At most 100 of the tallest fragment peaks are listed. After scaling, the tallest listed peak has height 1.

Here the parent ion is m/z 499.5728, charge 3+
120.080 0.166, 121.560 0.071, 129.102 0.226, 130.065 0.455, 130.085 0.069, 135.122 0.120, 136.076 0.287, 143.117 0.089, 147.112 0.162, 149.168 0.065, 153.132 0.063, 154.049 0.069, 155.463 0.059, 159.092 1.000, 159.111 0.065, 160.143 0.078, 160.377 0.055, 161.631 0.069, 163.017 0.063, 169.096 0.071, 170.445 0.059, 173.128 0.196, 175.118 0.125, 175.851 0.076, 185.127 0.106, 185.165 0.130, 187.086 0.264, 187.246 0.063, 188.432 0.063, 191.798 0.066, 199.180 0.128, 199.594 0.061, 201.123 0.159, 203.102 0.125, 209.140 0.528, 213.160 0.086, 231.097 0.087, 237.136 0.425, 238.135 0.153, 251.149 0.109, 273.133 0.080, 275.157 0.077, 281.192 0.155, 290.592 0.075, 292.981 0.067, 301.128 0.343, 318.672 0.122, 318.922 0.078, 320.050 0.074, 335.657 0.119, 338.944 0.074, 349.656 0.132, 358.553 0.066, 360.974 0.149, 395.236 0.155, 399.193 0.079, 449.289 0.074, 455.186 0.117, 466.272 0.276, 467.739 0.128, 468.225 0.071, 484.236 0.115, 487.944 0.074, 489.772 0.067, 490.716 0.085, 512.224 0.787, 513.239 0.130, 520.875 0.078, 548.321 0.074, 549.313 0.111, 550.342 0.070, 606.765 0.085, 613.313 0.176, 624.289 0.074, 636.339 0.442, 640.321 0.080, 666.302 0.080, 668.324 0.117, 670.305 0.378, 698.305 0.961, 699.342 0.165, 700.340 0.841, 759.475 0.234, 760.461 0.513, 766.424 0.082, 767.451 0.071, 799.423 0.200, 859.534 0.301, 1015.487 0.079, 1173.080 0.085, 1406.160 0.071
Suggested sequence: HYGPGWVSM[Oxidation]ANAGK[Label:13C(6)]
Reliability: 0.99
Theoretical neutral mass: 1495.6974 Da | Precursor mass error: -0.5 ppm | Bonds covered: 9 of 13 | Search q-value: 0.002 | Source protein: Peptidyl-prolyl cis-trans isomerase B (PPIB, P23284) | Neutral mass: 1495.697 Da | Order not fixed by the main ion series: H1-Y2, G3-G5, A12-G13
Annotation: y1-H2O = 135.122, imm Y = 136.076, y1 = 153.132, imm W = 159.092, a2 = 273.133, y3 = 281.192, b2 = 301.128, b6++ = 349.656, y4 = 395.236, b7++ = 399.193, y5 = 466.272, y9-H2O++ = 484.236, b5 = 512.224, y10-NH3++ = 513.239, y6-CH4SO = 549.313, y6 = 613.313, y7-CH4SO = 636.339, a6 = 670.305, b6 = 698.305, y7 = 700.340, y8 = 799.423

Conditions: The sample originates from Homo sapiens. The study asks how the E3 ligase adaptor ASB11 controls purinosome formation through ubiquitination of the purine synthesis enzyme PAICS. Cells overexpressing ASB11 (heavy SILAC) or an empty vector (light SILAC) were treated with MG132 and mixed, and ubiquitinated peptides were enriched to map ASB11 substrates. The sample: material: kidney cells; treatment: proteasome inhibitor MG132; dose: 1 mM; time: 16 hours; medium: SILAC DMEM with 10% dialyzed fetal bovine serum; extract: K-ε-GG ubiquitin remnant peptide enrichment; method: SILAC (heavy Arg10/Lys6 vs light), Orbitrap Elite; silac mix: ASB11 overexpression (heavy) vs empty vector (light). Proteolysis was carried out with trypsin. Dissociation method: HCD.